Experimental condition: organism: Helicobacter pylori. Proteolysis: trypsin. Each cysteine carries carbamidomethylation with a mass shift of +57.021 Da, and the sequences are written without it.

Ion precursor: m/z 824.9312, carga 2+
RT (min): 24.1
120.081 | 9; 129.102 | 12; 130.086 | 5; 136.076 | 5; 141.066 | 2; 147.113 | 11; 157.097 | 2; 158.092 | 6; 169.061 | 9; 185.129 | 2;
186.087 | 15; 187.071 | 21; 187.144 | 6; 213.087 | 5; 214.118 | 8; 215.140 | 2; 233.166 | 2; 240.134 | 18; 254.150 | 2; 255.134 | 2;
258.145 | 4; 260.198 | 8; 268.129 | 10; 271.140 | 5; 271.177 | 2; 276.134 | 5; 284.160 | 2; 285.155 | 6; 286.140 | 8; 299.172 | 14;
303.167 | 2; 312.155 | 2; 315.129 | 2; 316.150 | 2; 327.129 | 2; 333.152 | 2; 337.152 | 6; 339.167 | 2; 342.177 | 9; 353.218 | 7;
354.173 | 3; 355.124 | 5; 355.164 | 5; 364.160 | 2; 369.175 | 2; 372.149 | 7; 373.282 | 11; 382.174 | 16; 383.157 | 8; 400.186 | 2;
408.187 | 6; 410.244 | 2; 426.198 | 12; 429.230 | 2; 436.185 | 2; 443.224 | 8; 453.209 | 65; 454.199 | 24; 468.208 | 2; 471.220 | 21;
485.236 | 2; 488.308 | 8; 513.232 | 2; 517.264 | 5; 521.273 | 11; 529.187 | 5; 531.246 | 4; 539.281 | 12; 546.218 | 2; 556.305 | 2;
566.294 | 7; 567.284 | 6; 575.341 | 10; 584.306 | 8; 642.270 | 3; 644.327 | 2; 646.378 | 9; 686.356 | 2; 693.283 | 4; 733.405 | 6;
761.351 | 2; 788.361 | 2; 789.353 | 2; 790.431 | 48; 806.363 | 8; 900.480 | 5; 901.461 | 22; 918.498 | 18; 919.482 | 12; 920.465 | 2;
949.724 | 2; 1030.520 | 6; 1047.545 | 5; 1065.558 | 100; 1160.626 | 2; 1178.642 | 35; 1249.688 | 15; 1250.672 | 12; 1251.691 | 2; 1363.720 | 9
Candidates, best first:
- EGVNAIFQGSASDLLK: 0.99
Elemental formula: C72H117N19O25 | Intensity explained: 73% | Backbone bonds with an ion: 14 of 15 | Precursor neutral mass: 1647.848 Da | Order taken from the database: E1-G2
Assigned peaks:
1065.558  y10
453.209  b5-H2O
790.431  y8
1178.642  y11
901.461  y9-NH3
187.071  b2
471.220  b5
918.498  y9
382.174  b4-H2O
1249.688  y12
186.087  internal NA
299.172  internal NAI
129.102  y1-H2O
1250.672  y12 isotope
147.113  y1
373.282  y3
575.341  y5
268.129  b3-H2O
1363.720  y13
342.177  internal GVNA
646.378  y6
120.081  imm. F
169.061  b2-H2O
443.224  a5
488.308  y4
584.306  b6
260.198  y2
383.157  b4-NH3
286.140  b3
214.118  internal VN
566.294  b6-H2O
158.092  internal NA-CO
733.405  y7
285.155  internal VNA
900.480  y9-H2O
271.140  internal GVN
130.086  y1-NH3
276.134  internal FQ
1047.545  y10-H2O
258.145  a3
1251.691  y12 2nd isotope
400.186  b4
316.150  internal SDL
556.305  a6
157.097  internal GV
429.230  internal SDLL
185.129  internal AI
1160.626  y11-H2O
333.152  internal FQG